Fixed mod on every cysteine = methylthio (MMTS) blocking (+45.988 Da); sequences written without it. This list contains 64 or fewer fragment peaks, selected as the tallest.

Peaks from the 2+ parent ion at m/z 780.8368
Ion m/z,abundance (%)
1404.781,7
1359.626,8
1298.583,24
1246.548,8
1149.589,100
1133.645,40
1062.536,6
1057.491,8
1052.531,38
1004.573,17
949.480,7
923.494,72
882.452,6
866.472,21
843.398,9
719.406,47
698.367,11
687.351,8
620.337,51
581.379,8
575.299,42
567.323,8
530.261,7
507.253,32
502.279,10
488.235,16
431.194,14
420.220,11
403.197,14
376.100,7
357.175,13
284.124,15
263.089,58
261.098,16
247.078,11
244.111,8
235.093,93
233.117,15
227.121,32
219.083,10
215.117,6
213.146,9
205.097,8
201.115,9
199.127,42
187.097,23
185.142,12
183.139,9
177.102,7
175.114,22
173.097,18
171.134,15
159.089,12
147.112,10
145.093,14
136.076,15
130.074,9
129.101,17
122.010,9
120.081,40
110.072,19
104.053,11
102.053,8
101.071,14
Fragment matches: {"y4": 420.220, "y5 +S": 507.253, "y6 +L": 620.337, "y7 +V": 719.406, "y8 +F": 866.472, "y9 +G": 923.494, "y10 +E": 1052.531, "y11 +P": 1149.589, "y11^2+": 575.299, "y12 +C": 1298.583, "b2 +CL": 263.089, "y4-NH3": 403.197, "a1": 122.010, "a2": 235.093, "GF-CO internal": 177.102, "GF internal": 205.097, "PEG internal": 284.124, "CPE internal": 376.100, "PEGF internal": 431.194, "PEGFV internal": 530.261, "E immonium": 102.053, "F immonium": 120.081}
Proposed peptide: CLCPEGFVLSSTGR (confidence 99%)
Monoisotopic mass: 1559.6605 Da; Error: -0.9 ppm; Explained intensity: 56%; Bond coverage: 9 of 13; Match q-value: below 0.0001; Protein: Fibrillin-1 (FBN1, A0A8V0ZDK1); Residues: 2036-2049; Protein's organism: Gallus gallus; Observed mass: 1559.659 Da; Residues the ladder does not order: C1-L2, S11-R14

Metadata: The sample derives from Gallus gallus. The digesting enzyme was trypsin. The peptides were measured on Q Exactive.